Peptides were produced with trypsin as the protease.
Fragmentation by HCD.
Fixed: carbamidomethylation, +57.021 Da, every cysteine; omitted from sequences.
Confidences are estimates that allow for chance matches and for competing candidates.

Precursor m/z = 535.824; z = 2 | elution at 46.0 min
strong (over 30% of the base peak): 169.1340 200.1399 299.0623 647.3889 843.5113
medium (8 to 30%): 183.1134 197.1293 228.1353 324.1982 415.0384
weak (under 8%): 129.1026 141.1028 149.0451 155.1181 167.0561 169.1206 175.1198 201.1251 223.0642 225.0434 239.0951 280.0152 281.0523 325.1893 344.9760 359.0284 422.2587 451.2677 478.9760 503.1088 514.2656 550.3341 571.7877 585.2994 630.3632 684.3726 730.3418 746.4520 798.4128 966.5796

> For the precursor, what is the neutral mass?
First m/z − 1.00728, then × 2: 1069.633 Da.

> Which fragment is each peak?
175.1198: y1; 451.2677: y3; 550.3341: y4; 647.3889: y5; 324.1982: y5++; 746.4520: y6; 843.5113: y7; 422.2587: y7++; 228.1353: b2; 325.1893: b3; 630.3632: y5-NH3; 200.1399: a2; 169.1340: int. PV-CO; 197.1293: int. PV

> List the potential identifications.
NLPVPVYLR, probability 0.99

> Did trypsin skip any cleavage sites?
The peptide contains none.